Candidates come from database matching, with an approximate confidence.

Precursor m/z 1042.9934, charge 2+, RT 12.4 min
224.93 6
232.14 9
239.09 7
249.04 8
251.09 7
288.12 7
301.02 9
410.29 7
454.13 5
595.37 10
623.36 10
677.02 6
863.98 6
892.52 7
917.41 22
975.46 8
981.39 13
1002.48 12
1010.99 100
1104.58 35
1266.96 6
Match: RAAPGAVPTAPDGM(ox)NASGSEGR
Assignment confidence: 60%
Other candidates: something else (confidence 40%)
Precursor neutral mass: 2083.972 Da
Peak assignments: [(1010.99, "p-CH4SO++"), (1104.58, "b12+"), (917.41, "y10-CH4SO+"), (981.39, "y10+"), (623.36, "b7+"), (232.14, "y2+"), (892.52, "b10+")]

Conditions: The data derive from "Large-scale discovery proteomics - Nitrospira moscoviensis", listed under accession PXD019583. Organism: Nitrospira moscoviensis. Conditions of this sample: strain: M-1; genome: NZ_CP011801.1; material: cells; medium: NOB mineral salts medium with nitrite; setting: membrane bioreactor, steady state; extract: membrane protein fraction (DDM solubilised). Protease used: trypsin. Which instrument? Q Exactive.